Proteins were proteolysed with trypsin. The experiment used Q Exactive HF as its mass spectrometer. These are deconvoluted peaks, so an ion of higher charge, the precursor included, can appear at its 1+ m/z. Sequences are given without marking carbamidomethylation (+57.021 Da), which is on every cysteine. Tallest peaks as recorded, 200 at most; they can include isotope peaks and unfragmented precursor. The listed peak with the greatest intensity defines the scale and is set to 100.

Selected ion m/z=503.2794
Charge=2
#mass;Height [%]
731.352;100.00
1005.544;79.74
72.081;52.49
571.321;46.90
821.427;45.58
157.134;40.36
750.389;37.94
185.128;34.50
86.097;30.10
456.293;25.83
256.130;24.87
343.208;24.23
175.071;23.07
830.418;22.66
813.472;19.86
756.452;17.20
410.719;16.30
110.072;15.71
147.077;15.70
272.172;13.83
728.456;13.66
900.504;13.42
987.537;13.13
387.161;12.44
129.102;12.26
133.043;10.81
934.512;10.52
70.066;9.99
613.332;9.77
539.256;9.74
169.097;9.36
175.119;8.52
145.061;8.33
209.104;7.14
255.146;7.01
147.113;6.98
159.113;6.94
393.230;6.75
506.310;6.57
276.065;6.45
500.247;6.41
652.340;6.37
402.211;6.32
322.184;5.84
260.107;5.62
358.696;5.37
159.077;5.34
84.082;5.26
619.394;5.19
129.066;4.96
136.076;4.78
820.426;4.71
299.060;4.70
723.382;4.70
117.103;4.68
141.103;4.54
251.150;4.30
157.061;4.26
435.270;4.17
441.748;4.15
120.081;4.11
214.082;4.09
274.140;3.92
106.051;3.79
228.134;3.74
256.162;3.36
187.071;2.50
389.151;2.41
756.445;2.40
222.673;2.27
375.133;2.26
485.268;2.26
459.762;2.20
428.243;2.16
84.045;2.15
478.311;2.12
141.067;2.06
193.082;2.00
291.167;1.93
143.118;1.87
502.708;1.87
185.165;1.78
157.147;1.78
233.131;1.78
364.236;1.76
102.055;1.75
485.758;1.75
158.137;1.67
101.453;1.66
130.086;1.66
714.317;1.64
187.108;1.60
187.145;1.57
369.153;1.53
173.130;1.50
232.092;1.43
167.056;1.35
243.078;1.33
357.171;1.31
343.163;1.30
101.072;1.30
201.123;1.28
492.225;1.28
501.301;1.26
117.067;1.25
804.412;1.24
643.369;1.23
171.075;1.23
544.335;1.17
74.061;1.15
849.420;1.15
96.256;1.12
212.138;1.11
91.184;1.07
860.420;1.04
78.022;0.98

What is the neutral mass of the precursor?
A neutral mass of 1004.544 Da follows from (m/z − 1.00728) × 2.

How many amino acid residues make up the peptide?
Residues: 10.

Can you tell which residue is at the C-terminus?
Residue: serine (S).

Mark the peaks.
immonium L/I (86.097), y1 (106.051), immonium H (110.072), a2 (157.134), a2 M+1 (158.137), y2-18 (175.071), b2 (185.128), y2 (193.082), y3-18 (232.092), b3 (256.162), internal-HLL (364.236), y4-18 (369.153), y4 (387.161), b4 (393.230), y8-18^2 (402.211), internal-LAHL (435.270), b9-18^2 (441.748), a5 (478.311), y5 (500.247), b5 (506.310), y6 (613.332), b6 (619.394), a7 (728.456), y7 (750.389), b7 (756.452), b8 (813.472), y8 (821.427), b9 (900.504), y9 (934.512), parent (1005.544)

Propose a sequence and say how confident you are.
ALAHLLHGSS
ID confidence: firm, 99%

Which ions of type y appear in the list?
y1, y2, y4, y5, y6, y7, y8 and y9.

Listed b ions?
b2, b3, b4, b5, b6, b7, b8 and b9.